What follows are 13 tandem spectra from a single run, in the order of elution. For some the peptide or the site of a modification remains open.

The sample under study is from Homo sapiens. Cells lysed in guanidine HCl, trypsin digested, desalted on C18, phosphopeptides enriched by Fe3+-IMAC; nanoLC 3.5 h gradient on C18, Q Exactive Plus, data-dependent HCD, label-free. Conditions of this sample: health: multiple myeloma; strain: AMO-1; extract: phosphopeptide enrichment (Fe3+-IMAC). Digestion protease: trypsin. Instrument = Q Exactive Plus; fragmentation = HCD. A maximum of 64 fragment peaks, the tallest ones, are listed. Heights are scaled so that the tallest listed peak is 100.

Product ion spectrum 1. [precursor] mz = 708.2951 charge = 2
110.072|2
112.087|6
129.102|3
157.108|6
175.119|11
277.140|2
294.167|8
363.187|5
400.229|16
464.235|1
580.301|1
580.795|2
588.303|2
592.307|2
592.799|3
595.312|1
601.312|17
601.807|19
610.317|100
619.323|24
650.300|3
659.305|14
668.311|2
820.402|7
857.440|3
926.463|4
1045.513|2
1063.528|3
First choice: RHS(ph)TSSLS(ph)PQR [fair, 75%]; alternatively RHS(ph)TSS(ph)LSPQR [speculative, 10%]; alternatively RHS(ph)TS(ph)SLSPQR [speculative, 10%]
The site of the modification is ambiguous.
Interpreted peaks, assuming the first:
| m/z | ion |
|---|---|
| 110.072 | Imm-H |
| 112.087 | Imm-R-NH3 |
| 157.108 | y1-H2O |
| 175.119 | y1 |
| 277.140 | b2-NH3 |
| 294.167 | b2 |
| 363.187 | b3-H3PO4 |
| 400.229 | y3 |
| 464.235 | b4-H3PO4 |
| 659.305 | p-H3PO4++ |
| 857.440 | y8-H3PO4 |

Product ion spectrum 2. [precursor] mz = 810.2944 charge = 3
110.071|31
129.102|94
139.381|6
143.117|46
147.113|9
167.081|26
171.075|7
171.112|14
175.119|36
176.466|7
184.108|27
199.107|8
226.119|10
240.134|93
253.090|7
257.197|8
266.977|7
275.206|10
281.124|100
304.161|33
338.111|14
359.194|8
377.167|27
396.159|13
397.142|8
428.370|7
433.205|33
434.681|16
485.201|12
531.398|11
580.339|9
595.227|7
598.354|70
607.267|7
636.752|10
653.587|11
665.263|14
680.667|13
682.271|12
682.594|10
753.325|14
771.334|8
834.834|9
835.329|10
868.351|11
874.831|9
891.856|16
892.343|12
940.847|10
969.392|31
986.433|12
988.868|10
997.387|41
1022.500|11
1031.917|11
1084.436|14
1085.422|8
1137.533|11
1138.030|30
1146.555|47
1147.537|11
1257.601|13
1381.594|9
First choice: GLS(ph)PNNSGHDSTDTDS(ph)NHEER [firm, 99%]
Elemental formula: C87H135N31O47P2
Backbone bonds with an ion: 5 of 20
Order not fixed by the main ion series: G1-L2, P4-H18
Interpreted peaks:
| m/z | ion |
|---|---|
| 110.071 | Imm-H |
| 143.117 | a2 |
| 171.112 | b2 |
| 175.119 | y1 |
| 240.134 | b3-H3PO4 |
| 253.090 | int HD |
| 304.161 | y2 |
| 338.111 | b3 |
| 377.167 | y6-H3PO4++ |
| 396.159 | int NSGH |
| 433.205 | y3 |
| 434.681 | y7-H3PO4++ |
| 485.201 | y8-H3PO4++ |
| 636.752 | y11-H3PO4++ |
| 753.325 | y6-H3PO4 |
| 834.834 | y15-H3PO4++ |
| 835.329 | y15-H3PO4++ isotope |
| 868.351 | y7-H3PO4 |
| 891.856 | y16-H3PO4++ |
| 969.392 | y8-H3PO4 |
| 997.387 | y18-H3PO4++ |
| 1084.436 | y9-H3PO4 |

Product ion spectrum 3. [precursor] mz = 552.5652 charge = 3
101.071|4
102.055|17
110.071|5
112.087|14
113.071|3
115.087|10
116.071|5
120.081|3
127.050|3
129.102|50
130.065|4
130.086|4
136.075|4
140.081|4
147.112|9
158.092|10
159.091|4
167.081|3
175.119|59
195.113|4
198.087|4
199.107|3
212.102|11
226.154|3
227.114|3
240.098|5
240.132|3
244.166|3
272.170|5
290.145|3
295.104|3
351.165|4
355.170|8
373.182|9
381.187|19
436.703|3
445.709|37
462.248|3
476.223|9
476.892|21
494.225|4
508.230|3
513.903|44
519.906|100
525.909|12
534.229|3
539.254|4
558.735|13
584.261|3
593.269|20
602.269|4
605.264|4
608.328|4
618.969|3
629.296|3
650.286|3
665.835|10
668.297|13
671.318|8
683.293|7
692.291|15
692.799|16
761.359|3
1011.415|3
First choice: ESRPS(ph)EEREWDR [firm, 98%]
Elemental formula: C64H99N22O28P
Backbone bonds with an ion: 7 of 11
Order not fixed by the main ion series: E1-R3, P4-E6
Interpreted peaks:
| m/z | ion |
|---|---|
| 102.055 | a1 |
| 112.087 | Imm-R-NH3 |
| 158.092 | y1-NH3 |
| 159.091 | Imm-W |
| 175.119 | y1 |
| 290.145 | y2 |
| 355.170 | b3-H2O |
| 373.182 | b3 |
| 381.187 | y5++ |
| 436.703 | y6-H2O++ |
| 445.709 | y6++ |
| 476.223 | y3 |
| 519.906 | p-H3PO4+++ |
| 539.254 | b5-H3PO4 |
| 593.269 | y9-H3PO4++ |
| 605.264 | y4 |
| 668.297 | b6-H3PO4 |
| 671.318 | y10-H3PO4++ |
| 692.291 | b11-H3PO4++ |
| 692.799 | b11-H3PO4++ isotope |
| 761.359 | y5 |

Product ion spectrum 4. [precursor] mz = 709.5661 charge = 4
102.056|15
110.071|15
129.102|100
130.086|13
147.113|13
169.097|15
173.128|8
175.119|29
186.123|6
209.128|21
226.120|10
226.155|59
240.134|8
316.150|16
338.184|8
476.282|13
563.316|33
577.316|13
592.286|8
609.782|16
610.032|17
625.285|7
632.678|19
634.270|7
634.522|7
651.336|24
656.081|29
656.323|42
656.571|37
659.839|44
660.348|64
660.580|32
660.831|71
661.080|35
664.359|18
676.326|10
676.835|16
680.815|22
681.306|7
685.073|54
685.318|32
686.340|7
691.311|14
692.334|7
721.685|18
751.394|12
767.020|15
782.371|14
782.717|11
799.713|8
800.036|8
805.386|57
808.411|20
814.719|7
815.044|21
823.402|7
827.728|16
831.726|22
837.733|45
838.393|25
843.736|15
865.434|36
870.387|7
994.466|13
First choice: KPS(ph)GGSSRGNSRPGT(ph)PSAEGGSTSSTLR [speculative, 15%]; alternatively KPSGGSS(ph)RGNSRPGT(ph)PSAEGGSTSSTLR [speculative, 10%]; alternatively KPSGGSSRGNSRPGT(ph)PS(ph)AEGGSTSSTLR [speculative, 10%]; alternatively KPSGGS(ph)SRGNSRPGT(ph)PSAEGGSTSSTLR [speculative, 10%]
The site of the modification is ambiguous.
Interpreted peaks, assuming the first:
| m/z | ion |
|---|---|
| 102.056 | Imm-E |
| 175.119 | y1 |
| 186.123 | y3-H2O++ |
| 209.128 | b2-NH3 |
| 226.155 | b2 |
| 476.282 | y4 |
| 563.316 | y5 |
| 664.359 | y6 |
| 685.073 | p-H3PO4++++ |
| 685.318 | p-H3PO4++++ isotope |
| 751.394 | y7 |
| 808.411 | y8 |
| 815.044 | y25+++ |
| 865.434 | y9 |
| 994.466 | y10 |

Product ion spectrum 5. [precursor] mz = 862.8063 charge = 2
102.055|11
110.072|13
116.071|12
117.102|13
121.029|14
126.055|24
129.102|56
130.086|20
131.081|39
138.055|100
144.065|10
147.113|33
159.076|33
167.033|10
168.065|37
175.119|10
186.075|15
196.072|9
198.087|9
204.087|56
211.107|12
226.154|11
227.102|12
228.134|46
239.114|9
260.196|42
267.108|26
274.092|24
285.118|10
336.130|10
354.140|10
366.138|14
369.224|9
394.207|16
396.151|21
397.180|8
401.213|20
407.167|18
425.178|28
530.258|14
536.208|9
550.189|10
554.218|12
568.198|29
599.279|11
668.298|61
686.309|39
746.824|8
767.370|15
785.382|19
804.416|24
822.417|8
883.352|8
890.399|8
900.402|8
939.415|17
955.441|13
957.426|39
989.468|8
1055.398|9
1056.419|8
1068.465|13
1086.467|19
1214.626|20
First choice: SAS(ph)SGAEGDVSS(ph)EREP [tentative, 55%]; alternatively SASS(ph)GAEGDVSS(ph)EREP [speculative, 35%]
The site of the modification is ambiguous.
Interpreted peaks, assuming the first:
| m/z | ion |
|---|---|
| 102.055 | Imm-E |
| 116.071 | y1 |
| 131.081 | a2 |
| 159.076 | b2 |
| 227.102 | y2-H2O |
| 401.213 | y3 |
| 530.258 | y4 |
| 599.279 | y5-H3PO4 |
| 686.309 | y6-H3PO4 |
| 785.382 | y7-H3PO4 |
| 883.352 | y7 |
| 900.402 | y8-H3PO4 |
| 957.426 | y9-H3PO4 |
| 1055.398 | y9 |
| 1086.467 | y10-H3PO4 |

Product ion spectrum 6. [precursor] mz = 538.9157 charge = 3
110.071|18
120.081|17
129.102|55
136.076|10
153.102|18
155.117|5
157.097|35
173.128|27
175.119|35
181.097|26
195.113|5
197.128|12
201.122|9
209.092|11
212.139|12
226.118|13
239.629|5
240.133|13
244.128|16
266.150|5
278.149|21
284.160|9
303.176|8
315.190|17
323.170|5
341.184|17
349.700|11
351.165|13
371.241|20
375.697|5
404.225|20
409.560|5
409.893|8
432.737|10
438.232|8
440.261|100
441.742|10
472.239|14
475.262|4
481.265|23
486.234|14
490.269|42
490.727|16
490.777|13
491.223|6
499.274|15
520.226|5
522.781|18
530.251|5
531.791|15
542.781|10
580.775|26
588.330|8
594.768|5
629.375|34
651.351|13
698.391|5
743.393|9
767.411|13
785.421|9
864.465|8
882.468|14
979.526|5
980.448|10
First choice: VGSLT(ph)PPSS(ph)PKTQR [good, 95%]
Elemental formula: C62H109N19O27P2
Backbone bonds with an ion: 7 of 13
Order not fixed by the main ion series: V1-G2, L4-P6, P7-S9, P10-K11
Interpreted peaks:
| m/z | ion |
|---|---|
| 129.102 | a2 |
| 157.097 | b2 |
| 175.119 | y1 |
| 226.118 | b3-H2O |
| 244.128 | b3 |
| 303.176 | y2 |
| 315.190 | y5++ |
| 349.700 | y6-H3PO4++ |
| 404.225 | y3 |
| 441.742 | y8-H3PO4++ |
| 490.269 | y9-H3PO4++ |
| 490.727 | y8++ |
| 530.251 | y9-H2O++ |
| 580.775 | y10-H3PO4++ |
| 629.375 | y5 |
| 698.391 | y6-H3PO4 |
| 785.421 | y7-H3PO4 |
| 882.468 | y8-H3PO4 |
| 979.526 | y9-H3PO4 |
| 980.448 | y8 |

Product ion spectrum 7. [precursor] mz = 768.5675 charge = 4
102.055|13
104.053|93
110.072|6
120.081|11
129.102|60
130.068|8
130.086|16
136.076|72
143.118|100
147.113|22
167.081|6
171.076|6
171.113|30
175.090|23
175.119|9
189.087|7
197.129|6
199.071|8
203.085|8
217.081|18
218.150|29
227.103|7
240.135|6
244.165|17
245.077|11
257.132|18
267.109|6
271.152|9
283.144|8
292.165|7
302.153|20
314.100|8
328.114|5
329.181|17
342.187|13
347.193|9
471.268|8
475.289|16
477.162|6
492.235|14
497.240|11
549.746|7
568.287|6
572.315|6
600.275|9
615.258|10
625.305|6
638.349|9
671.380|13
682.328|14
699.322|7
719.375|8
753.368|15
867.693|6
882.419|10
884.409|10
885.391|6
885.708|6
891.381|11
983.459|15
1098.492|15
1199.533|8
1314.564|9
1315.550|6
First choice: GLMAGGRPEGQYS(ph)EDEDTDTDEYKEAK [fair, 75%]; alternatively GLMAGGRPEGQY(ph)SEDEDTDTDEYKEAK [speculative, 15%]
The site of the modification is ambiguous.
Interpreted peaks, assuming the first:
| m/z | ion |
|---|---|
| 102.055 | Imm-E |
| 104.053 | Imm-M |
| 129.102 | y1-H2O |
| 130.086 | y1-NH3 |
| 136.076 | Imm-Y |
| 143.118 | a2 |
| 147.113 | y1 |
| 171.113 | b2 |
| 175.090 | int MA-CO |
| 189.087 | int DT-CO |
| 199.071 | int DT-H2O |
| 203.085 | int MA |
| 217.081 | int DT |
| 218.150 | y2 |
| 227.103 | int PE |
| 245.077 | int ED |
| 271.152 | int GGR |
| 292.165 | int YK |
| 302.153 | b3 |
| 329.181 | y3-H2O |
| 342.187 | int AGGR |
| 347.193 | y3 |
| 475.289 | y4 |
| 492.235 | y8++ |
| 549.746 | y9++ |
| 600.275 | y10++ |
| 638.349 | y5 |
| 882.419 | y7 |
| 983.459 | y8 |
| 1098.492 | y9 |
| 1199.533 | y10 |
| 1314.564 | y11 |

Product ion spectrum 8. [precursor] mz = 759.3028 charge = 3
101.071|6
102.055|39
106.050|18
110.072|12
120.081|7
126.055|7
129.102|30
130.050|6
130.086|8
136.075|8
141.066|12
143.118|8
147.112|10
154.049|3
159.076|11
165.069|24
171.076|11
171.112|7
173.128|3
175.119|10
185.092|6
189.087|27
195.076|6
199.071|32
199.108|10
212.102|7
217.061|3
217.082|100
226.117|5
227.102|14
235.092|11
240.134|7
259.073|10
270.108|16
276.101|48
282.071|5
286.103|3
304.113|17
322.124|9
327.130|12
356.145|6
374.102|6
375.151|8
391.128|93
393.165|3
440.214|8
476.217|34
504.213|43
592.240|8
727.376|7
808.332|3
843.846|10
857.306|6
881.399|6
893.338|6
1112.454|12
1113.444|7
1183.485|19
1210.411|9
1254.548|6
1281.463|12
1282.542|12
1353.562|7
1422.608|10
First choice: M(ox)QDIPEETES(ph)RDGEAVASES [tentative, 55%]; alternatively M(ox)QDIPEET(ph)ESRDGEAVASES [speculative, 30%]
The site of the modification is ambiguous.
Interpreted peaks, assuming the first:
| m/z | ion |
|---|---|
| 101.071 | Imm-Q |
| 102.055 | Imm-E |
| 106.050 | y1 |
| 141.066 | int AS-H2O |
| 143.118 | int AV-CO |
| 159.076 | int AS |
| 171.112 | int AV |
| 199.108 | int PE-CO |
| 212.102 | b2-CH4SO |
| 217.082 | y2-H2O |
| 227.102 | int PE |
| 235.092 | y2 |
| 259.073 | b2-NH3 |
| 276.101 | b2 |
| 304.113 | y3-H2O |
| 322.124 | y3 |
| 327.130 | b3-CH4SO |
| 356.145 | int PEE |
| 374.102 | b3-NH3 |
| 375.151 | y4-H2O |
| 391.128 | b3 |
| 393.165 | y4 |
| 440.214 | b4-CH4SO |
| 476.217 | a4 |
| 504.213 | b4 |
| 808.332 | b14-H3PO4++ |
| 843.846 | b15-H3PO4++ |

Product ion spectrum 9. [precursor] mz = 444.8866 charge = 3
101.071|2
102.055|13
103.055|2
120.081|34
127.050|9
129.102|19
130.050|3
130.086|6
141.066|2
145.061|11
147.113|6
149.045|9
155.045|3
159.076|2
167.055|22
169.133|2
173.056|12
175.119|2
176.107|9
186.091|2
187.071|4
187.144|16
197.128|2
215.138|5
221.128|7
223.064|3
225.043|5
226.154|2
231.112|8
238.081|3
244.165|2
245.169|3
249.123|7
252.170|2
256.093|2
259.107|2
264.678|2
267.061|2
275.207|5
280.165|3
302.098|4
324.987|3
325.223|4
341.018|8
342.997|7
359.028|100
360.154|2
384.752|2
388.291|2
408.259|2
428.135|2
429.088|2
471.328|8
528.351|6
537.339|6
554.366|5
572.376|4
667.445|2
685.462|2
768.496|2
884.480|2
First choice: DGEFTLTT(ph)LKK [fair, 80%]; alternatively DGEFTLT(ph)TLKK [speculative, 15%]
The site of the modification is ambiguous.
Interpreted peaks, assuming the first:
| m/z | ion |
|---|---|
| 102.055 | Imm-E |
| 120.081 | Imm-F |
| 129.102 | y1-H2O |
| 130.086 | y1-NH3 |
| 145.061 | a2 |
| 147.113 | y1 |
| 155.045 | b2-H2O |
| 173.056 | b2 |
| 275.207 | y2 |
| 302.098 | b3 |
| 388.291 | y3 |
| 471.328 | y4-H3PO4 |
| 572.376 | y5-H3PO4 |
| 685.462 | y6-H3PO4 |
| 884.480 | y7 |

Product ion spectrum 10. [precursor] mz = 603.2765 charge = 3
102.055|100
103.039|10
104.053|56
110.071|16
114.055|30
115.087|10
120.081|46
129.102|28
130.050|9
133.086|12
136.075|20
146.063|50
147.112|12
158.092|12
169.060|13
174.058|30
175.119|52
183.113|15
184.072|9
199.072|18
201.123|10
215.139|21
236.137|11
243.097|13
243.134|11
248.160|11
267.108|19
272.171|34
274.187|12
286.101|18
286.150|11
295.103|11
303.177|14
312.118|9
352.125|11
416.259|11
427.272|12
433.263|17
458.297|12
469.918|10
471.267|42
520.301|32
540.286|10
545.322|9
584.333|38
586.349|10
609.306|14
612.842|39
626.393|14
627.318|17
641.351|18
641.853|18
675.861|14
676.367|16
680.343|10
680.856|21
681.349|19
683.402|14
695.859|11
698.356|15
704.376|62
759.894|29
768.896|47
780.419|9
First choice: (ac)-MEGS(ph)GGGAGERAPLLGAR [firm, 99%]
Elemental formula: C70H119N24O28PS
Backbone bonds with an ion: 10 of 17
Order not fixed by the main ion series: E2-S4, G7-A8, G9-E10, R11-A12, P13-L14, G16-A17
Interpreted peaks:
| m/z | ion |
|---|---|
| 102.055 | Imm-E |
| 104.053 | Imm-M |
| 146.063 | a1 |
| 158.092 | y1-NH3 |
| 174.058 | b1 |
| 175.119 | y1 |
| 286.150 | y3-NH3 |
| 303.177 | y3 |
| 416.259 | y4 |
| 427.272 | y8++ |
| 520.301 | y10++ |
| 584.333 | y12++ |
| 612.842 | y13++ |
| 626.393 | y6 |
| 641.351 | y14++ |
| 641.853 | y14++ isotope |
| 675.861 | y15-H3PO4++ |
| 676.367 | y15-H3PO4++ isotope |
| 704.376 | y16-H3PO4++ |
| 768.896 | y17-H3PO4++ |

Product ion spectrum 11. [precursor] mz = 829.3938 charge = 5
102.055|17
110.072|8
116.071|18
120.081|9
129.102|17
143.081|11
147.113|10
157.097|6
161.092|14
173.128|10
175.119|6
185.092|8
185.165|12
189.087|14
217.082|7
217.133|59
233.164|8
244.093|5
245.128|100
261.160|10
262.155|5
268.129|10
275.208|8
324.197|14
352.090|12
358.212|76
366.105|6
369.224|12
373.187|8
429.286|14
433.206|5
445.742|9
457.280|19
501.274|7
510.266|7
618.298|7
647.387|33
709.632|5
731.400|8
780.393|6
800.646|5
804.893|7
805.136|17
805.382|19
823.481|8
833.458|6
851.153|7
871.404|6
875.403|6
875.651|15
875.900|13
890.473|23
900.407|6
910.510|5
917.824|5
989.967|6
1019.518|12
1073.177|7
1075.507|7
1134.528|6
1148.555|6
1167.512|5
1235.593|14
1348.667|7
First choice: STPFIVPSS(ph)PTEQEGRQDKPMDTSVLSEEGGEPFQKK [tentative, 55%]; alternatively STPFIVPS(ph)SPTEQEGRQDKPMDTSVLSEEGGEPFQKK [speculative, 20%]; alternatively STPFIVPSSPT(ph)EQEGRQDKPMDTSVLSEEGGEPFQKK [speculative, 5%]
The site of the modification is ambiguous.
Interpreted peaks, assuming the first:
| m/z | ion |
|---|---|
| 102.055 | Imm-E |
| 120.081 | Imm-F |
| 129.102 | y1-H2O |
| 147.113 | y1 |
| 161.092 | a2 |
| 189.087 | b2 |
| 244.093 | int EGG |
| 268.129 | b3-H2O |
| 275.208 | y2 |
| 324.197 | y5++ |
| 352.090 | int PSS(ph) |
| 358.212 | int PFI |
| 366.105 | int S(ph)PT |
| 373.187 | int PFQ |
| 433.206 | b4 |
| 445.742 | y8++ |
| 457.280 | int PFIV |
| 510.266 | y9++ |
| 618.298 | y11++ |
| 647.387 | y5 |
| 833.458 | y7 |
| 890.473 | y8 |
| 989.967 | y18++ |
| 1019.518 | y9 |
| 1134.528 | y30+++ |
| 1148.555 | y10 |
| 1235.593 | y11 |
| 1348.667 | y12 |

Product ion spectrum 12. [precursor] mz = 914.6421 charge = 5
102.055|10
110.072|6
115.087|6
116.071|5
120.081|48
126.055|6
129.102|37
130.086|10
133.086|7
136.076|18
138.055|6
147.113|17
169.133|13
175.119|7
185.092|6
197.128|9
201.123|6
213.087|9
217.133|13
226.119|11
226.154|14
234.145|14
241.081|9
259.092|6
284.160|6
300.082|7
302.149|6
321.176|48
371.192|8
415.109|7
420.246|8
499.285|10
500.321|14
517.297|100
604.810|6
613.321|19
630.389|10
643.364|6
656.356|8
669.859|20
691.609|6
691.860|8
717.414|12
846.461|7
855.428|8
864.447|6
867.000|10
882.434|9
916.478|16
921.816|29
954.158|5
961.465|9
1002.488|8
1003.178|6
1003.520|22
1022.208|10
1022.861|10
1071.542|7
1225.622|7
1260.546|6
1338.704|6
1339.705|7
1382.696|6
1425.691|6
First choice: RPNFKPDIQEIPKKPKVEEESTGDPFGFDS(ph)DDESLPVSSK [tentative, 55%]; alternatively RPNFKPDIQEIPKKPKVEEES(ph)TGDPFGFDSDDESLPVSSK [speculative, 20%]; alternatively RPNFKPDIQEIPKKPKVEEEST(ph)GDPFGFDSDDESLPVSSK [speculative, 10%]
The site of the modification is ambiguous.
Interpreted peaks, assuming the first:
| m/z | ion |
|---|---|
| 102.055 | Imm-E |
| 120.081 | Imm-F |
| 129.102 | y1-H2O |
| 130.086 | y1-NH3 |
| 147.113 | y1 |
| 169.133 | int PV-CO |
| 185.092 | int PD-CO |
| 197.128 | int PV |
| 201.123 | int SL |
| 213.087 | int PD |
| 226.154 | int KP |
| 234.145 | y2 |
| 241.081 | int EE-H2O |
| 259.092 | int EE |
| 284.160 | int PVS |
| 302.149 | int PFG |
| 321.176 | y3 |
| 371.192 | int IQE |
| 420.246 | y4 |
| 499.285 | y5-H2O |
| 517.297 | y5 |
| 604.810 | b10-NH3++ |
| 613.321 | b10++ |
| 630.389 | y6 |
| 643.364 | b5 |
| 669.859 | b11++ |
| 717.414 | y7 |
| 846.461 | y8 |
| 921.816 | b24+++ |
| 954.158 | b25+++ |
| 961.465 | y9 |
| 1003.178 | b26+++ |
| 1022.208 | b27+++ |
| 1225.622 | b10 |
| 1260.546 | y12-H3PO4 |
| 1338.704 | b11 |
| 1339.705 | b11 isotope |

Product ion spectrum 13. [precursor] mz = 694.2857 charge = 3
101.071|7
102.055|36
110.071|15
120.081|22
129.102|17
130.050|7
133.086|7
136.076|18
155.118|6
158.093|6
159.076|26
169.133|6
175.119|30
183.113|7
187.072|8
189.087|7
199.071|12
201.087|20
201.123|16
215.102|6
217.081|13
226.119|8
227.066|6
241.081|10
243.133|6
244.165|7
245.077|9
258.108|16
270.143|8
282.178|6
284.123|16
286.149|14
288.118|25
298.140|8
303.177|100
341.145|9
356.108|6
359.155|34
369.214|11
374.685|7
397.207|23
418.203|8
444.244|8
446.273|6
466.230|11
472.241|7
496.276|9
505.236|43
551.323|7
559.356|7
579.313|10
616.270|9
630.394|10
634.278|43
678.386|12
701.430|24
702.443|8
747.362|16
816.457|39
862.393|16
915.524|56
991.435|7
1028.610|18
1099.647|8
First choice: VDS(ph)LVSLS(ph)EEDLESDQR [tentative, 60%]; alternatively VDS(ph)LVS(ph)LSEEDLESDQR [speculative, 30%]; alternatively VDSLVS(ph)LS(ph)EEDLESDQR [speculative, 10%]
The site of the modification is ambiguous.
Interpreted peaks, assuming the first:
| m/z | ion |
|---|---|
| 101.071 | Imm-Q |
| 102.055 | Imm-E |
| 158.093 | y1-NH3 |
| 175.119 | y1 |
| 215.102 | b2 |
| 284.123 | b3-H3PO4 |
| 286.149 | y2-NH3 |
| 303.177 | y2 |
| 397.207 | b4-H3PO4 |
| 418.203 | y3 |
| 496.276 | b5-H3PO4 |
| 505.236 | y4 |
| 616.270 | y5-H2O |
| 634.278 | y5 |
| 747.362 | y6 |
| 862.393 | y7 |
| 991.435 | y8 |
Looks chimeric with: TGEAIVDAALSALR [z=2] - b2 159.076, b3 288.118, b4 359.155, y4 446.273, b5 472.241, y5 559.356, y6 630.394, y7 701.430, y8 816.457, y9 915.524, y10 1028.610, y11 1099.647